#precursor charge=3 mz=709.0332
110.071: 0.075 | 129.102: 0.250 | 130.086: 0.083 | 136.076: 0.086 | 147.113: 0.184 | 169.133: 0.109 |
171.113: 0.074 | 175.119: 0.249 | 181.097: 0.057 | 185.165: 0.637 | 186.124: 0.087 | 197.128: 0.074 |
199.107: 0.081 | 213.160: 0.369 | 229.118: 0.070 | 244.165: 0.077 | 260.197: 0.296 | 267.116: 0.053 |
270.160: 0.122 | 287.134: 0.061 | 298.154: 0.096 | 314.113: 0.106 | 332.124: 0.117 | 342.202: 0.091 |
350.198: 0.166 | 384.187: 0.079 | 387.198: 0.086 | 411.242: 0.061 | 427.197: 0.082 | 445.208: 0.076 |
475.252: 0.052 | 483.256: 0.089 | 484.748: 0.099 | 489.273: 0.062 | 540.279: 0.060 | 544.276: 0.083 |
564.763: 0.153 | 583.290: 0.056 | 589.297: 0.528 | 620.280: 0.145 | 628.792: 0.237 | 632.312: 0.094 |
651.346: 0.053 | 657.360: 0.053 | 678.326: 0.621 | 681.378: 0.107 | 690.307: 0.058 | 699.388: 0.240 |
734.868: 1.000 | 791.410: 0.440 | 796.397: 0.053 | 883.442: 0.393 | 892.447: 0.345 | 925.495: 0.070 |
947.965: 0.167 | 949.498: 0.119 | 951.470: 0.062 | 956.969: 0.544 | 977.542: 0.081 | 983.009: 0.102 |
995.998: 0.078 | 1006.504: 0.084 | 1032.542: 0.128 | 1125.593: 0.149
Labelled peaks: y1+ at 175.12 | a2+ at 185.17 | b2+ at 213.16 | int. VE at 229.12 | int. EW[+15.9949]-H2O at 314.11 | int. EW[+15.9949] at 332.12 | b3+ at 342.20 | y6++ at 350.20 | y3+ at 387.20 | int. EW[+15.9949]I-H2O at 427.20 | int. EW[+15.9949]I at 445.21 | y9++ at 484.75 | b4+ at 544.28 | y10++ at 564.76 | y5-NH3+ at 583.29 | y11-NH3++ at 620.28 | y11++ at 628.79 | b5+ at 657.36 | y12++ at 678.33 | y6-H2O+ at 681.38 | y6+ at 699.39 | y13++ at 734.87 | y14++ at 791.41 | y7-H2O+ at 796.40 | y15-H2O++ at 883.44 | y15++ at 892.45 | y16-H2O++ at 947.97 | y9-NH3+ at 951.47 | y16++ at 956.97 | y17++ at 1006.50
Peptide matches:
* LVEW[+15.9949]IIVQC[+57.0215]GPDVGRPDR - 90%
Modified residues: oxidation on W4 and carbamidomethylation on C9
Molecular formula: C93H149N27O28S
Calculated mass: 2124.0786 Da
Precursor mass error: -0.4 ppm
Share of listed intensity explained: 65%
Bonds covered: 12 of 17
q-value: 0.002
Protein's organism: Homo sapiens
Precursor neutral mass: 2124.078 Da
Order taken from the database: G10-D12, V13-R15, P16-D17

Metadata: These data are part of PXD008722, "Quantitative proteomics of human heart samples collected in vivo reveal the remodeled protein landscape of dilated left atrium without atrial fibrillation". Organism of origin: Homo sapiens. Sample conditions: material: right atrium biopsy; clinical group: mitral valve regurgitation; fraction: 3. The peptides result from digestion with trypsin. Setup: Q Exactive, HCD.